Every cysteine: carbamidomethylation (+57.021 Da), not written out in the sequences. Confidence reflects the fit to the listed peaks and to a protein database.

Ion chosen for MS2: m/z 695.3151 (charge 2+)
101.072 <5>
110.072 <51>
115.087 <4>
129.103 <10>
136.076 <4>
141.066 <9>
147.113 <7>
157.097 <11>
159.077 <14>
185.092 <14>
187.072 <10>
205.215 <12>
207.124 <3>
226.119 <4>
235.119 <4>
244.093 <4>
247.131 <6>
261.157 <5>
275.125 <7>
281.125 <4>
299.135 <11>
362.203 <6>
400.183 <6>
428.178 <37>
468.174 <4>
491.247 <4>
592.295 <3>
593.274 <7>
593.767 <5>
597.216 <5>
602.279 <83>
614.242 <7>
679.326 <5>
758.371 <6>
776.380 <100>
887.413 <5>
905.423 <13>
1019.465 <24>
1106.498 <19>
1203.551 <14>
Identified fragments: 776.38 (y7), 602.28 (y11++), 428.18 (internal-EPSN), 1019.47 (y9), 1106.50 (y10), 1203.55 (y11), 185.09 (internal-PS), 159.08 (a2), 905.42 (y8), 157.10 (internal-PS-CO), 299.14 (internal-PSN), 187.07 (b2), 129.10 (y1-H2O), 614.24 (b6), 147.11 (y1), 593.27 (y11-H2O++), 362.20 (y3), 758.37 (y7-H2O), 593.77 (y11-NH3++), 597.22 (b6-NH3), 887.41 (y8-H2O), 679.33 (y6), 261.16 (y2), 281.13 (internal-PSN-H2O), 244.09 (internal-NE), 468.17 (b5-NH3), 491.25 (y4), 592.30 (y5)
Hits:
1. GEPSNEPSTETNK (0.99)
PTMs: none
Chemical formula: C55H88N16O26
Monoisotopic mass: 1388.6056 Da
Explained intensity: 79%
Bond coverage: 11 of 12
Source protein: Zinc transporter ZIP10 (SLC39A10, Q9ULF5)
Protein's organism: Homo sapiens
Measured neutral mass: 1388.616 Da
Residues whose order the peaks leave open: G1-E2

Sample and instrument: Species of origin: Homo sapiens. The sample: strain: U2OS; material: cells; method: Q Exactive HF. For digestion, trypsin was used. Fragmentation = HCD.